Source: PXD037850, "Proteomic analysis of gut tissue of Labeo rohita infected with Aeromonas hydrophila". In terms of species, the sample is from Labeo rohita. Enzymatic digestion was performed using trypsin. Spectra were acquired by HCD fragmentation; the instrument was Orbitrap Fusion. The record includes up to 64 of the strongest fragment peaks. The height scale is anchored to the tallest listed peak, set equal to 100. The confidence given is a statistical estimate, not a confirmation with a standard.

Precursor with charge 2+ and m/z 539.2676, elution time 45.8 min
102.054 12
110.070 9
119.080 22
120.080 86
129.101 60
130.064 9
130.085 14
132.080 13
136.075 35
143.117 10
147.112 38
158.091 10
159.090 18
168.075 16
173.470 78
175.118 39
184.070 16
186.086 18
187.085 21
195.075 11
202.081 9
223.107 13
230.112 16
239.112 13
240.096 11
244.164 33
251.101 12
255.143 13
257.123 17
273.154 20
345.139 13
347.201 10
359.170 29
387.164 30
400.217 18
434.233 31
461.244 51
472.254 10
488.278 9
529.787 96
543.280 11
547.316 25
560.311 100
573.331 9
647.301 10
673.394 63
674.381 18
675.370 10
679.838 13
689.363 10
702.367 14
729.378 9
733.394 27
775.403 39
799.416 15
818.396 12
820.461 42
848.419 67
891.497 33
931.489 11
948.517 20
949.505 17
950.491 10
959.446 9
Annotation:
  175.118 y1+
  347.201 y3+
  434.233 y4+
  547.316 y5+
  733.394 y6+
  848.419 y7+
  230.112 b2+
  345.139 b3+
  158.091 y1-NH3+
  959.446 y8-NH3+
  159.090 imm W
Leading candidate: TQDWISTAR - 99%
Modified residues: none; Calculated monoisotopic mass: 1076.5251 Da; Bond coverage: 6 of 8; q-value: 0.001
Apparently also in the isolation window: QGAFLVNTAR (2+), giving b2+ 186.086, b3+ 257.123, y4+ 461.244, y5+ 560.311, y6+ 673.394, y7+ 820.461, y8+ 891.497, y9+ 948.517